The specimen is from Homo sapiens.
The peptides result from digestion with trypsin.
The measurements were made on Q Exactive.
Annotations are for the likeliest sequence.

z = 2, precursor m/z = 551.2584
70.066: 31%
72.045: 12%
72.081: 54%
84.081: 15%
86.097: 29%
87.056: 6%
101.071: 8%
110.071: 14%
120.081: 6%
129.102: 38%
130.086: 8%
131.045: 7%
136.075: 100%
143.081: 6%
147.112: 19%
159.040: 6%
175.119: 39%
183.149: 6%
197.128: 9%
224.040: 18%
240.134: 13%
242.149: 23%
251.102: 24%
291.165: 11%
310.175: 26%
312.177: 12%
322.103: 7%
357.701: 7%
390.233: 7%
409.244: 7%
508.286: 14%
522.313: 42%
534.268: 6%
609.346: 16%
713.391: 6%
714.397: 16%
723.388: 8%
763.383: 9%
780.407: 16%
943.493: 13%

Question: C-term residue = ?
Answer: Residue: arginine (R).

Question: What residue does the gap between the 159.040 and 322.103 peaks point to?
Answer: The observed gap, 163.063, agrees with the residue mass of tyrosine (Y), 163.063.

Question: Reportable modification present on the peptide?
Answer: Yes, as follows: carbamylation on the N-terminus.

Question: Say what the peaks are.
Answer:
mz,ion
175.119,y1 +R
312.177,y2 +H
522.313,y4 +PL
609.346,y5 +S
723.388,y6 +N
780.407,y7 +G
159.040,b1 +[Carbamyl]-D
322.103,b2 +Y
763.383,y7-NH3
131.045,a1
70.066,immonium P
86.097,immonium L/I
87.056,immonium N
110.071,immonium H
136.075,immonium Y

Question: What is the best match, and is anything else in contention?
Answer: [Carbamyl]-DYGNSPLHR, high

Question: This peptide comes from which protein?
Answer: Polypyrimidine tract-binding protein 1 (PTBP1, P26599), residues 455 to 463.

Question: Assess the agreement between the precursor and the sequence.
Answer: Error in ppm: +2.1 (calculated m/z 551.2572).